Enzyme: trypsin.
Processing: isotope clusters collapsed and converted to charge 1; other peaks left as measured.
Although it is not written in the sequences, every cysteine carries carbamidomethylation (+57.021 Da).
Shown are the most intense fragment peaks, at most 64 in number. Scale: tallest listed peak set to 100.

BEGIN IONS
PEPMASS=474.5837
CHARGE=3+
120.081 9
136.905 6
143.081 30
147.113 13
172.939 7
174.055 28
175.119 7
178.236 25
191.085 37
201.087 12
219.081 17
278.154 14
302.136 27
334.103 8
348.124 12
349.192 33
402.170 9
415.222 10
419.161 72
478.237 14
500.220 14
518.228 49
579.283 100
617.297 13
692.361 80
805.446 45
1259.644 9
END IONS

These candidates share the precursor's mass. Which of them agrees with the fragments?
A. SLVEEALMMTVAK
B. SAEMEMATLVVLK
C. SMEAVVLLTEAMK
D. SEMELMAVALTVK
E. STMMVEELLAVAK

Chosen: C (SMEAVVLLTEAMK).

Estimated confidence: 99%
Assignments:
147.11 y1
278.15 y2
349.19 y3
478.24 y4
579.28 y5
692.36 y6
805.45 y7
219.08 b2
348.12 b3
419.16 b4
518.23 b5
617.30 b6
500.22 b5-H2O
191.09 a2
201.09 EA internal
302.14 TEA internal
415.22 LTEA internal